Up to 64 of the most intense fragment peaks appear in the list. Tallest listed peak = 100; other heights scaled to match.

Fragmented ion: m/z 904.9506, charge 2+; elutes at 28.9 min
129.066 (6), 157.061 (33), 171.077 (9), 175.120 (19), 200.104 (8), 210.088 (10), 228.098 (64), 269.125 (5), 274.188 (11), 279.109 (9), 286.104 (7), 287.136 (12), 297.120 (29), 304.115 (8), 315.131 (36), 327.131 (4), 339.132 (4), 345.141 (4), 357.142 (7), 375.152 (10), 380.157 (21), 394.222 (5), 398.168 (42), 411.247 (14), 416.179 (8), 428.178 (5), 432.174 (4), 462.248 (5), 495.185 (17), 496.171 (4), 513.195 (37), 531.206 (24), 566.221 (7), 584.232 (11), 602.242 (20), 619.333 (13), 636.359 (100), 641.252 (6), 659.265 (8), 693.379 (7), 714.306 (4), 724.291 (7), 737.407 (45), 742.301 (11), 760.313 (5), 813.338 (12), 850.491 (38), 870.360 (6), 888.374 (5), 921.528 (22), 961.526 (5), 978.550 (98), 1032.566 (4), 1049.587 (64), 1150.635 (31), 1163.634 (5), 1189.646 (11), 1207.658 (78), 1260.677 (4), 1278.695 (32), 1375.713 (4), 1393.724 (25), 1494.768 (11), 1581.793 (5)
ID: [+27.9949]-QASTDAGTAGALTPQHVR (strong, 90%)
Modifications: formylation on the N-terminus
Calculated mass: 1807.8813 Da
Precursor error: +3.0 ppm
Matched intensity: 90%
Protein's organism: Homo sapiens
Measured neutral mass: 1807.887 Da
Order taken from the database: P14-Q15
Annotated peaks:
a1 129.066
b1 157.061
y1 175.120
a2 200.104
b2-H2O 210.088
b2 228.098
y2 274.188
internal STD-H2O 286.104
a3 287.136
b3-H2O 297.120
internal STD 304.115
b3 315.131
internal TDAG 345.141
internal ASTD 375.152
y3-NH3 394.222
b4-H2O 398.168
y3 411.247
b4 416.179
internal PQHV 462.248
b5-H2O 513.195
b5 531.206
b6-H2O 584.232
b6 602.242
y5-NH3 619.333
y5 636.359
b7-H2O 641.252
b7 659.265
y6 737.407
b8-H2O 742.301
b8 760.313
b9-H2O 813.338
y7 850.491
b10-H2O 870.360
b10 888.374
y8 921.528
y9-NH3 961.526
y9 978.550
y10-NH3 1032.566
y10 1049.587
y11 1150.635
y12-H2O 1189.646
y12 1207.658
y13-H2O 1260.677
y13 1278.695
y14-H2O 1375.713
y14 1393.724
y15 1494.768
y16 1581.793

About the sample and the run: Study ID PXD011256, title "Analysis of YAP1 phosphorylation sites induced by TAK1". Sample source (organism): Homo sapiens. Experimental condition: strain: HEK293T; material: cells; genotype: Flag-YAP with HA-TAK1 kinase-dead overexpression; extract: anti-Flag immunoprecipitate (YAP). The digesting enzyme was trypsin. Precursors were fragmented using HCD; instrument: LTQ Orbitrap Elite.